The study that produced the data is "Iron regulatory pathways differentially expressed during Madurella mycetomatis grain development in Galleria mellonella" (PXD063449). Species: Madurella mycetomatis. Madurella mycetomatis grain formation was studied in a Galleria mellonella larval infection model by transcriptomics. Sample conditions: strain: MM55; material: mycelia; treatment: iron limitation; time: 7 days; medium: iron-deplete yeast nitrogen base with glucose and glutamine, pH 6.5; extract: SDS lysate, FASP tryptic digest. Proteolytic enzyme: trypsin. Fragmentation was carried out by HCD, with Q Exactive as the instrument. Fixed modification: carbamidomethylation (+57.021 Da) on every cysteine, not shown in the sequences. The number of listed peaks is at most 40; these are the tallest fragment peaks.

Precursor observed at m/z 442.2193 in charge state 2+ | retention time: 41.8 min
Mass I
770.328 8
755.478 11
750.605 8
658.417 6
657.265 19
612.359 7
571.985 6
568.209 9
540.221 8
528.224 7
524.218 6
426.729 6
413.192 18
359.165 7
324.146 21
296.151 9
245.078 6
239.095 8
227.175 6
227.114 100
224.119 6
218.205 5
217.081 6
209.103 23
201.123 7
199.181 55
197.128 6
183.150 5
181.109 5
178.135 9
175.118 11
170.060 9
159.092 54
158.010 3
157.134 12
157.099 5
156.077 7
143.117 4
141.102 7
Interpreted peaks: [(227.11, "y2"), (199.18, "a2"), (159.09, "imm W"), (209.10, "y2-H2O"), (324.15, "internal-WH"), (657.27, "y5"), (413.19, "y3"), (296.15, "internal-WH-CO"), (245.08, "internal-DE"), (524.22, "y4-H2O"), (217.08, "internal-DE-CO"), (227.18, "b2")]
Shortlist: {"LLDEWHA": 0.80}
Precursor neutral mass: 882.424 Da